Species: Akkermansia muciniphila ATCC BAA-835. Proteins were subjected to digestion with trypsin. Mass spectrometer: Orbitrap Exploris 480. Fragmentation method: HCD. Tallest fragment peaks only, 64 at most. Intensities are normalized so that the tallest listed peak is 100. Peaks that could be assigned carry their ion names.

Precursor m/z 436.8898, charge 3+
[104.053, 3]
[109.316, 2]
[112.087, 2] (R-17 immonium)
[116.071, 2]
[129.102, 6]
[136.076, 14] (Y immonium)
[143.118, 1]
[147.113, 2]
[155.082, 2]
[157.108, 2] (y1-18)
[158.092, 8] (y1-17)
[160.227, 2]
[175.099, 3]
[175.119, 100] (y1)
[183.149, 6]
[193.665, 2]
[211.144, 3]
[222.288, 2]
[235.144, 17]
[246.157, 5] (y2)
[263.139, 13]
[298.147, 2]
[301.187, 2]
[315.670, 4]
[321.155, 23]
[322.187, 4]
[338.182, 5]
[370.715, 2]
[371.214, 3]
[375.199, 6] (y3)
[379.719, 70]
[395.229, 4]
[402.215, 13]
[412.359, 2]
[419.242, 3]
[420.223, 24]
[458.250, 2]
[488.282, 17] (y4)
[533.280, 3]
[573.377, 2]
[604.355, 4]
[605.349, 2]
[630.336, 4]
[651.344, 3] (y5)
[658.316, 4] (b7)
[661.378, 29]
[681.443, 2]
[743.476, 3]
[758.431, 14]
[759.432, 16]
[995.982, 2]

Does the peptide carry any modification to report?
No, nothing to report.

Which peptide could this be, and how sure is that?
KDAAGNTYLEAR
Confidence: 99%
Looks chimeric with: LPGFRPGK (2+, m/z 436.26): y1 147.113, b2 211.144, y3 301.187, y5 604.355, y6 661.378, y7 758.431